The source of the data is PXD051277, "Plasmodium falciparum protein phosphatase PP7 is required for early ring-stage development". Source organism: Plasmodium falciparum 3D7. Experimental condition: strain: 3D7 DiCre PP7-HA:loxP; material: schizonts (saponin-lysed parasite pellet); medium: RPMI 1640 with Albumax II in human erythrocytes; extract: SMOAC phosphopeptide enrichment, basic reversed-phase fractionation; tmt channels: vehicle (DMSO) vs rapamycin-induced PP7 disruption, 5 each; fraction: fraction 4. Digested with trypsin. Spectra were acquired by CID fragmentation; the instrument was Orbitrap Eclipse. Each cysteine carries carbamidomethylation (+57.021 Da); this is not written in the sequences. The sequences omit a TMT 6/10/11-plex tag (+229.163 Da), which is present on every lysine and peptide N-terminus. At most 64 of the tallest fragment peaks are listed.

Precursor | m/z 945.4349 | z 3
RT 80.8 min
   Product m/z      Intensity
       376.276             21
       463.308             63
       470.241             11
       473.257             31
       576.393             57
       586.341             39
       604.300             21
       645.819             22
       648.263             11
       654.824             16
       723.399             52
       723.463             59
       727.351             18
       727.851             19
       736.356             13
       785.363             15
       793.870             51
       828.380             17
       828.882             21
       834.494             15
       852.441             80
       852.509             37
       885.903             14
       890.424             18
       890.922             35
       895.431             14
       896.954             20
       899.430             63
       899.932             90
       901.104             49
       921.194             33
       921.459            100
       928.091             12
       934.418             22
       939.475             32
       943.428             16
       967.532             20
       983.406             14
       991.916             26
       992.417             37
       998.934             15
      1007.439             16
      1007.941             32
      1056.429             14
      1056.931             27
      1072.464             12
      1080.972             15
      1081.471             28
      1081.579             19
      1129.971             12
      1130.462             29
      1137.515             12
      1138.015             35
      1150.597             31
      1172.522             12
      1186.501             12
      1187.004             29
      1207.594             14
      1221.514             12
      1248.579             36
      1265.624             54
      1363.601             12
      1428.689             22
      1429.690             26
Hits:
  NELHESPGNTYDS(ph)NDEFLSK (0.99)
Mods: phosphorylation on S13; Calculated mass: 2833.2849 Da; Precursor mass error: -0.7 ppm; Explained intensity: 77%; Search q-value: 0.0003; Protein match: Zinc finger protein, putative (PF3D7_1008100, Q8IJW2); Position in protein: 1693-1712; Protein's organism: Plasmodium falciparum; Neutral mass: 2833.283 Da; Residues the ladder does not order: N1-E2, P7-N9
Assigned peaks: 376.276 -> y1; 463.308 -> y2; 470.241 -> b6 2+; 473.257 -> b2; 576.393 -> y3; 586.341 -> b3; 604.300 -> b9 2+; 645.819 -> b10-H2O 2+; 648.263 -> int PGNTYD; 654.824 -> b10 2+; 723.399 -> b4; 723.463 -> y4; 727.351 -> b11-H2O 2+; 727.851 -> b11-H2O 2+ isotope; 736.356 -> b11 2+; 785.363 -> b12-NH3 2+; 793.870 -> b12 2+; 828.380 -> b13-H3PO4 2+; 828.882 -> b13-H3PO4 2+ isotope; 834.494 -> y5-H2O; 852.441 -> b5; 852.509 -> y5; 899.430 -> y14-H3PO4 2+; 899.932 -> y14-H3PO4 2+ isotope; 921.459 -> b6-H2O; 939.475 -> b6; 967.532 -> y6; 1007.439 -> b16-H3PO4 2+; 1007.941 -> b16-H3PO4 2+ isotope; 1056.429 -> b16 2+; 1056.931 -> b16 2+ isotope; 1080.972 -> b17-H3PO4 2+; 1081.471 -> b17-H3PO4 2+ isotope; 1081.579 -> y7; 1137.515 -> b18-H3PO4 2+; 1150.597 -> y8-H3PO4; 1172.522 -> y18-H2O 2+; 1186.501 -> b18 2+; 1187.004 -> b18 2+ isotope; 1207.594 -> b9; 1221.514 -> b19-NH3 2+; 1248.579 -> y8; 1265.624 -> y9-H3PO4; 1363.601 -> y9; 1428.689 -> y10-H3PO4; 1429.690 -> y10-H3PO4 isotope